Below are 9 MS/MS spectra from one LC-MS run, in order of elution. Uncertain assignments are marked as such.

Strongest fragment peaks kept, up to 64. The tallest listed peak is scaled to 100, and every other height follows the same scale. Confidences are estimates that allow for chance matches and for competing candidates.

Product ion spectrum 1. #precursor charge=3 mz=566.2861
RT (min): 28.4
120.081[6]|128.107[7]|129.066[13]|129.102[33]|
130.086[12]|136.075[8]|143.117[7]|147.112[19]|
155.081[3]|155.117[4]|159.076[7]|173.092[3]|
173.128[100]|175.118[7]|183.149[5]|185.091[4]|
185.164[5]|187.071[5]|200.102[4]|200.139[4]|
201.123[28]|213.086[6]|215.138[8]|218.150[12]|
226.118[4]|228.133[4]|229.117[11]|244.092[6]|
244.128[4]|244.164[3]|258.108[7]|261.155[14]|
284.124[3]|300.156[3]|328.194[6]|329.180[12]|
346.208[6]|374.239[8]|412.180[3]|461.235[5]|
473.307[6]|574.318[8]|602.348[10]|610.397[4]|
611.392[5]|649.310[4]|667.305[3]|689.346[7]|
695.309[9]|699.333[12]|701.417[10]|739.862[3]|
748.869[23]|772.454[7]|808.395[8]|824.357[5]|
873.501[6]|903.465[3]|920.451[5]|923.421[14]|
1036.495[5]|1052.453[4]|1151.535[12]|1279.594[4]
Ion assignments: 147.112 = y1+; 218.150 = y2+; 346.208 = y3+; 461.235 = y4+; 574.318 = y5+; 689.346 = y6+; 699.333 = y12++; 748.869 = y13++; 201.123 = b2+; 129.102 = y1-H2O+; 130.086 = y1-NH3+; 200.139 = y2-H2O+; 329.180 = y3-NH3+; 1279.594 = y11-NH3+; 739.862 = y13-H2O++; 173.128 = a2+; 200.102 = int(QA); 229.117 = int(ID); 244.092 = int(DQ); 300.156 = int(AID)
Candidate: TVVTDH[+57.0215]NAIDLDQAK
Estimated probability: 0.45
Lower-ranked matches: TVVTD[+57.0215]HNAIDLDQAK (0.20)
Same sequence; the site is what is uncertain.

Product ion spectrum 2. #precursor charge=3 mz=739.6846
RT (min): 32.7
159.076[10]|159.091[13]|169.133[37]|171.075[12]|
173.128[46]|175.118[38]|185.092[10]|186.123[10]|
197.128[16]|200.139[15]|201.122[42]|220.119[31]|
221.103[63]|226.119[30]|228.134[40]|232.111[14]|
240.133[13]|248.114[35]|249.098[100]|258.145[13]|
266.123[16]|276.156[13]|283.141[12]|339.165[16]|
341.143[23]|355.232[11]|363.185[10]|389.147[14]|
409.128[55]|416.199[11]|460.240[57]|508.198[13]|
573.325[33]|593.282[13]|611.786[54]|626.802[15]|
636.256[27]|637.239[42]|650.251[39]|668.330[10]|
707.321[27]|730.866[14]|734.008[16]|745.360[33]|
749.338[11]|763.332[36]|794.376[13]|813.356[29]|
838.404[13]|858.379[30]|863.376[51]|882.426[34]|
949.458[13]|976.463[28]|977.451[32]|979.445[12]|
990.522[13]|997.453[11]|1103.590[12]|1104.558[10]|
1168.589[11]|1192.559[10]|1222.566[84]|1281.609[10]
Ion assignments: 276.156 = y2+; 363.185 = y3+; 460.240 = y4+; 573.325 = y5+; 745.360 = y7+; 882.426 = y8+; 997.453 = y9+; 1222.566 = y11+; 611.786 = y11++; 668.330 = y12++; 266.123 = b2+; 258.145 = y2-H2O+; 979.445 = y9-H2O+; 248.114 = b2-H2O+; 249.098 = b2-NH3+; 409.128 = b3-NH3+; 508.198 = b4-NH3+; 636.256 = b5-H2O+; 637.239 = b5-NH3+; 749.338 = b6-H2O+; 863.376 = b7-H2O+; 976.463 = b8-H2O+; 977.451 = b8-NH3+; 813.356 = b14-H2O++; 185.092 = int(PS); 200.139 = int(LN-CO); 226.119 = int(PQ); 228.134 = int(LN); 341.143 = int(PQD); 389.147 = int(C[+57.0215]VE); 650.251 = int(PQDHGD)
Candidate: QHC[+57.0215]VELNLPQDHGDLPSEK via the M+1 peak
Estimated probability: 0.99
Molecular formula: C93H146N28O33S; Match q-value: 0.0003

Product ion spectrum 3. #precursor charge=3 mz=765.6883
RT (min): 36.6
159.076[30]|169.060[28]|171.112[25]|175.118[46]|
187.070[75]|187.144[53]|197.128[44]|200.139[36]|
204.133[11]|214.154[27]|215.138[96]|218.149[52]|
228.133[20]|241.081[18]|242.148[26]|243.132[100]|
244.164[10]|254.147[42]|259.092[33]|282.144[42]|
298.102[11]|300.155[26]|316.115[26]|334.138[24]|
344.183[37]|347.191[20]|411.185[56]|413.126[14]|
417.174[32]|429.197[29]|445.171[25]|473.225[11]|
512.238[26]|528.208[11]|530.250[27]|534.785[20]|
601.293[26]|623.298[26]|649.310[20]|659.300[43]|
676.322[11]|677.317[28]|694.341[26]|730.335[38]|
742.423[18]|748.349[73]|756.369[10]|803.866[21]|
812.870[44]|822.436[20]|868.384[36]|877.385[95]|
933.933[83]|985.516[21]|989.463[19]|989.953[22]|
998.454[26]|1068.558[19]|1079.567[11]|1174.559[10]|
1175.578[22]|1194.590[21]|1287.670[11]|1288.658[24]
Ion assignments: 218.149 = y2+; 347.191 = y3+; 623.298 = y5+; 694.341 = y6+; 822.436 = y7+; 1079.567 = y9+; 1194.590 = y10+; 748.349 = y12++; 812.870 = y13++; 877.385 = y14++; 933.933 = y15++; 998.454 = y16++; 187.070 = b2+; 300.155 = b3+; 429.197 = b4+; 200.139 = y2-H2O+; 676.322 = y6-H2O+; 677.317 = y6-NH3+; 803.866 = y13-H2O++; 868.384 = y14-H2O++; 989.953 = y16-NH3++; 169.060 = b2-H2O+; 282.144 = b3-H2O+; 411.185 = b4-H2O+; 159.076 = a2+; 171.112 = int(GL); 215.138 = int(LE-CO); 241.081 = int(EE-H2O); 243.132 = int(LE); 259.092 = int(EE)
Candidate: EGLEIEED[+57.0215]EDEKKAFEEAK
Estimated probability: 0.35
Lower-ranked matches: EGLEIEEDE[+57.0215]DEKKAFEEAK (0.35)
Same sequence; the site is what is uncertain.

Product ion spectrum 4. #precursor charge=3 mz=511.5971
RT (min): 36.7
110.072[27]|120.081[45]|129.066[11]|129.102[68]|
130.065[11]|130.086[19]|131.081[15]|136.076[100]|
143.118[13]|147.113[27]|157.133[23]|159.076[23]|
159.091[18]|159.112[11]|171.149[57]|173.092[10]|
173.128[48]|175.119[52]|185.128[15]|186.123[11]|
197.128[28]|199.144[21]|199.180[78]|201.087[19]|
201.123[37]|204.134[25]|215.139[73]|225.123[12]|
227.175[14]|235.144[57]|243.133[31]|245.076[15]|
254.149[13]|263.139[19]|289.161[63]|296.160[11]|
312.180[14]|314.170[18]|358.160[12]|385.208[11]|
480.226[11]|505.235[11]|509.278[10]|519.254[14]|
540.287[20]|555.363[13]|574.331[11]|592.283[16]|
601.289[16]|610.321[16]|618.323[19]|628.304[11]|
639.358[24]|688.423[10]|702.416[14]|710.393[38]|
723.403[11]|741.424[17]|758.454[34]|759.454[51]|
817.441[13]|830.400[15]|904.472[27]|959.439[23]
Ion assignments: 147.113 = y1+; 204.134 = y2+; 702.416 = y6+; 817.441 = y7+; 904.472 = y8+; 509.278 = y9++; 159.076 = b2+; 129.102 = y1-H2O+; 130.086 = y1-NH3+; 186.123 = y2-H2O+; 254.149 = b3-H2O+; 131.081 = a2+
Candidate: ASIEDLSDAE[+57.0215]LKGK
Estimated probability: 0.30
Lower-ranked matches: ASIEDLSDAELK[+57.0215]GK (0.10)
Same sequence; the site is what is uncertain.

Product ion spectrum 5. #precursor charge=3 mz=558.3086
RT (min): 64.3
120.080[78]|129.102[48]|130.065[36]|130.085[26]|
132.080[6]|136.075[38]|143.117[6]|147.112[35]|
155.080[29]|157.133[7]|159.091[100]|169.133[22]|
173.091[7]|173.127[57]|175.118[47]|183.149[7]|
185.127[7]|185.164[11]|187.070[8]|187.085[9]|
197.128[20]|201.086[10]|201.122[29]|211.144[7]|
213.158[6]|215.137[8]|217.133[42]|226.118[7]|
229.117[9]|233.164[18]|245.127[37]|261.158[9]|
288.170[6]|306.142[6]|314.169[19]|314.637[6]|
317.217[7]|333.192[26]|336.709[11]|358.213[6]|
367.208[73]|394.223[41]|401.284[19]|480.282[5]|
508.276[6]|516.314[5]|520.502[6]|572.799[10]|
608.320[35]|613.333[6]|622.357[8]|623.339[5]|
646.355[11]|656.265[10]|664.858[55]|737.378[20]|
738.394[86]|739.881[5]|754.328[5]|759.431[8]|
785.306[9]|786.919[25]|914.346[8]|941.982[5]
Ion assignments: 175.118 = y1+; 401.284 = y3+; 516.314 = y4+; 336.709 = y5++; 394.223 = y6++; 508.276 = y8++; 572.799 = y9++; 608.320 = y10++; 664.858 = y11++; 738.394 = y12++; 786.919 = y13++; 197.128 = b2+; 169.133 = a2+; 314.169 = int(LAE); 358.213 = int(PFL); 120.080 = imm F
Candidate: VPFLAELDDRDLLR via the M+1 peak
Estimated probability: 0.99
Molecular formula: C75H122N20O23; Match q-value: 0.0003

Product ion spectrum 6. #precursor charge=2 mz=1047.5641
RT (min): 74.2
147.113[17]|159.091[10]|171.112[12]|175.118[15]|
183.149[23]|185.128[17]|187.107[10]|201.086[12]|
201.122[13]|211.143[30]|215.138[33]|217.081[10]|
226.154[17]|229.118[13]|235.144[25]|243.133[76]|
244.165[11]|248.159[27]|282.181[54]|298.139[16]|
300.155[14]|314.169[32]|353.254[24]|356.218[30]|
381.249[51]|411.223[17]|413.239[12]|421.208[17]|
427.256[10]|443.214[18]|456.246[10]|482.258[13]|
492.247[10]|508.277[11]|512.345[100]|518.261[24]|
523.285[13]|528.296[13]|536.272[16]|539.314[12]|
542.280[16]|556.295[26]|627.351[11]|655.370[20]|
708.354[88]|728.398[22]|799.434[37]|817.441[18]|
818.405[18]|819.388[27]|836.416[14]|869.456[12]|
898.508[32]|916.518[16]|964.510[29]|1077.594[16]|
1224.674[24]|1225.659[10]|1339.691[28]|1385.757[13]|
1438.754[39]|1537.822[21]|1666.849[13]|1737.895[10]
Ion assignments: 147.113 = y1+; 248.159 = y2+; 411.223 = y3+; 482.258 = y4+; 708.354 = y6+; 836.416 = y7+; 964.510 = y8+; 1077.594 = y9+; 1224.674 = y10+; 1339.691 = y11+; 1438.754 = y12+; 1537.822 = y13+; 1666.849 = y14+; 1737.895 = y15+; 243.133 = b2+; 356.218 = b3+; 427.256 = b4+; 556.295 = b5+; 655.370 = b6+; 869.456 = b8+; 1385.757 = b12+; 818.405 = y7-H2O+; 819.388 = y7-NH3+; 215.138 = a2+; 185.128 = int(LA); 201.086 = int(AE); 201.122 = int(EV-CO); 229.118 = int(EV); 298.139 = int(PEA); 300.155 = int(AEV); 314.169 = int(ELA); 413.239 = int(LAEV); 443.214 = int(ELAE)
Candidate: LELAEVVDFLKQPEAYTK via the M+1 peak
Estimated probability: 0.99
Molecular formula: C97H153N21O30; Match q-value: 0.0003

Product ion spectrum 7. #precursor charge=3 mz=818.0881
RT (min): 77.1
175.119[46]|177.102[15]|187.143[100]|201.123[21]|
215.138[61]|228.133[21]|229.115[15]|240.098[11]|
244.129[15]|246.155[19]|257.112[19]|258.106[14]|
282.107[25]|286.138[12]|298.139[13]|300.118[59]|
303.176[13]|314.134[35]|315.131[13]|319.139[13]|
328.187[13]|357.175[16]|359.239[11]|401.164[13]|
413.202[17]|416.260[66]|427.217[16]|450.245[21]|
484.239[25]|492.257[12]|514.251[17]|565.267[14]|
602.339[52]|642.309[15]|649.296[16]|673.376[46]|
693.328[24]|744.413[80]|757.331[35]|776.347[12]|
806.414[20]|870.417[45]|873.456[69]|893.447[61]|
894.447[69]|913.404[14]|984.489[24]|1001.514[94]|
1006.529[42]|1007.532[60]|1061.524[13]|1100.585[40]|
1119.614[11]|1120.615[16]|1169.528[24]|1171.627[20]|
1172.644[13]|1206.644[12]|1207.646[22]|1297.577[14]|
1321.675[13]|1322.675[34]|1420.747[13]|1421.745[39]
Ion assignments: 175.119 = y1+; 246.155 = y2+; 359.239 = y3+; 416.260 = y4+; 602.339 = y5+; 673.376 = y6+; 744.413 = y7+; 873.456 = y8+; 1001.514 = y9+; 1100.585 = y10+; 1171.627 = y11+; 228.133 = b2+; 984.489 = y9-NH3+; 492.257 = y9-H2O++; 357.175 = int(VEQ); 413.202 = int(DLPS)
Candidate: INVEQDLPSD[+57.0215]LAVQEAAWGLAR
Estimated probability: 0.20
Lower-ranked matches: INVEQD[+57.0215]LPSDLAVQEAAWGLAR (0.20); INVE[+57.0215]QDLPSDLAVQEAAWGLAR (0.20)
Same sequence; the site is what is uncertain.

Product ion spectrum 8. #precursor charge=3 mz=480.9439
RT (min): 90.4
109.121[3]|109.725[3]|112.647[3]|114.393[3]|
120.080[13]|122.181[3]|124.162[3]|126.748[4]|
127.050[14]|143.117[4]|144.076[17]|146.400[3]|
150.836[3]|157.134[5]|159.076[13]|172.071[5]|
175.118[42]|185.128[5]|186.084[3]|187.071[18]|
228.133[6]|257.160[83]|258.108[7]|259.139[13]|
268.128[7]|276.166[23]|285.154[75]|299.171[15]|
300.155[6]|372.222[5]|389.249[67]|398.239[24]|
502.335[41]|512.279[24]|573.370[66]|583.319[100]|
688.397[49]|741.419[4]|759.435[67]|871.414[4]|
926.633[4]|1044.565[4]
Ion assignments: 175.118 = y1+; 276.166 = y2+; 389.249 = y3+; 502.335 = y4+; 573.370 = y5+; 688.397 = y6+; 759.435 = y7+; 172.071 = b1+; 285.154 = b2+; 398.239 = b3+; 512.279 = b4+; 583.319 = b5+; 259.139 = y2-NH3+; 372.222 = y3-NH3+; 741.419 = y7-H2O+; 268.128 = b2-NH3+; 144.076 = a1+; 257.160 = a2+; 157.134 = int(AL-CO); 159.076 = int(AD-CO); 185.128 = int(AL); 187.071 = int(AD); 228.133 = int(LN); 258.108 = int(ADA); 299.171 = int(LNA); 300.155 = int(DAL)
Candidate: [+57.0215]-NILNAVADALLTR
Estimated probability: 0.90
Molecular formula: C62H109N19O20; Mass error: +0.2 ppm; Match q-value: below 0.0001

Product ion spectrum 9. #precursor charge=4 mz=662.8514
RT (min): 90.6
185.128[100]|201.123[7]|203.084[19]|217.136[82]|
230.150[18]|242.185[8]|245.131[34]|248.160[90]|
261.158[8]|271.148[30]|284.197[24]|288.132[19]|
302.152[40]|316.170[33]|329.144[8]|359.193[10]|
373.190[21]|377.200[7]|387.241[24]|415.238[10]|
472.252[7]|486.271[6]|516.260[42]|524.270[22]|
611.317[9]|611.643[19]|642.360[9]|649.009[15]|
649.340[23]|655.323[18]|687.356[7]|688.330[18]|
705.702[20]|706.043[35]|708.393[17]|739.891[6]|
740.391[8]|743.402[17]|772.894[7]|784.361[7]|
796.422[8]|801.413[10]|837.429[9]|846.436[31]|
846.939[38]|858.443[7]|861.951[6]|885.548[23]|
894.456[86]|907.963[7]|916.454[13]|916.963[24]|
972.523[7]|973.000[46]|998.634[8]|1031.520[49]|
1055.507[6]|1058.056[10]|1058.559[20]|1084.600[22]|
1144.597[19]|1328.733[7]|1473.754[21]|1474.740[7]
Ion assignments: 248.160 = y2+; 377.200 = y3+; 524.270 = y4+; 708.393 = y6+; 837.429 = y7+; 894.456 = y8+; 1031.520 = y9+; 516.260 = y9++; 1144.597 = y10+; 1473.754 = y13+; 772.894 = y14++; 846.436 = y15++; 185.128 = b2+; 316.170 = b3+; 486.271 = b5+; 230.150 = y2-H2O+; 359.193 = y3-H2O+; 203.084 = int(AM); 217.136 = int(ML-CO); 245.131 = int(ML); 261.158 = int(LF); 284.197 = int(LGI); 302.152 = int(MLG); 373.190 = int(AMLG); 415.238 = int(MLGI); 846.939 = y15++ isotope
Candidate: LAMLGILGM[+57.0215]FASEIIHGEALFETK
Estimated probability: 0.30
Lower-ranked matches: LAM[+57.0215]LGILGMFASEIIHGEALFETK (0.10); [+57.0215]-LAMLGILGMFASEIIHGEALFETK (0.10)
Same sequence; the site is what is uncertain.

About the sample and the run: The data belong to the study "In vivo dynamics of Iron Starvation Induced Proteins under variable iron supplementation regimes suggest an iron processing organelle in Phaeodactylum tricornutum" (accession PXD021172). The sample comes from Phaeodactylum tricornutum. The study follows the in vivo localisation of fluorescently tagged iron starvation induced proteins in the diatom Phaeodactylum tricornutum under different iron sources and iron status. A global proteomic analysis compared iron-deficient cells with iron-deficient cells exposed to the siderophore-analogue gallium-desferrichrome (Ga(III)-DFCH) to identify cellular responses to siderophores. Protein cleavage by trypsin. The instrument was Q Exactive Plus.